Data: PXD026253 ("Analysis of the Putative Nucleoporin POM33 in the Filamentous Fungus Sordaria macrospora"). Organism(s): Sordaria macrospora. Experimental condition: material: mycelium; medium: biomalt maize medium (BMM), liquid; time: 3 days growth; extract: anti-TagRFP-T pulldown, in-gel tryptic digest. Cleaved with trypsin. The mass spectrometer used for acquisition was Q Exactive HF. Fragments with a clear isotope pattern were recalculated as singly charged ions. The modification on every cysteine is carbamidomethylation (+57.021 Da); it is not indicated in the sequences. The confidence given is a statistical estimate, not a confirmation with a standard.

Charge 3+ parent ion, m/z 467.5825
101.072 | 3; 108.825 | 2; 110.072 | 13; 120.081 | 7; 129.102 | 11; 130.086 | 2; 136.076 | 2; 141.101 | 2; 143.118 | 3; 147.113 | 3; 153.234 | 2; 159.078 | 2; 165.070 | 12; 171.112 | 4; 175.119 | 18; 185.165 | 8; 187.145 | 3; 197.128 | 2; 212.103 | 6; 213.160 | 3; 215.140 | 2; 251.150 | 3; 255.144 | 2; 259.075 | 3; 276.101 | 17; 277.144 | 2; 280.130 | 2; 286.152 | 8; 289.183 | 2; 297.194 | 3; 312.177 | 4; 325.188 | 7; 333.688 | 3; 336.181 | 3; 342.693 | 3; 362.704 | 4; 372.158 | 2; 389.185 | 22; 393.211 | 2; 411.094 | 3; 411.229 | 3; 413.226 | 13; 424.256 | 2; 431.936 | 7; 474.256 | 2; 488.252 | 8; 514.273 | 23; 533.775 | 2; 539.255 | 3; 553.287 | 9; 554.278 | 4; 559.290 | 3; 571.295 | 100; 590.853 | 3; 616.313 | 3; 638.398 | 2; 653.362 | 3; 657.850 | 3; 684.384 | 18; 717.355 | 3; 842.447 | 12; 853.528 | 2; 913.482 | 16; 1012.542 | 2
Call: M(+15.99)QIVAGTLGTTHR
P(correct): 99%
Mods: oxidation on M1; Molecular formula: C58H101N19O19S; Theoretical neutral mass: 1399.7242 Da; Explained intensity: 79%; Bond coverage: 11 of 12; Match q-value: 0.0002; Protein match: Calcium-transporting ATPase (SMACR_03383, A0A8S8ZPZ8); Position in protein: 646-658; Protein's organism: Sordaria macrospora; Measured neutral mass: 1399.726 Da; Stretches of unproven order: M1-Q2
Marked peaks:
571.295	y5
514.273	y4
389.185	b3
684.384	y6
175.119	y1
276.101	b2
913.482	y9
413.226	y3
110.072	Imm-H
842.447	y8
553.287	y5-H2O
286.152	y5^2
185.165	int(IV-CO)
488.252	b4
325.188	b3-CH4SO
212.103	b2-CH4SO
312.177	y2
171.112	int(VA)
616.313	b6
717.355	b7
101.072	Imm-Q
333.688	y6-H2O^2
342.693	y6^2
559.290	b5
213.160	int(IV)
143.118	int(VA-CO)
187.145	int(TL-CO)
653.362	b7-CH4SO
259.075	b2-NH3
424.256	b4-CH4SO
1012.542	y10
393.211	y7^2
197.128	int(TL-H2O)
215.140	int(TL)
159.078	int(GT)
277.144	y5-H2O^2
372.158	b3-NH3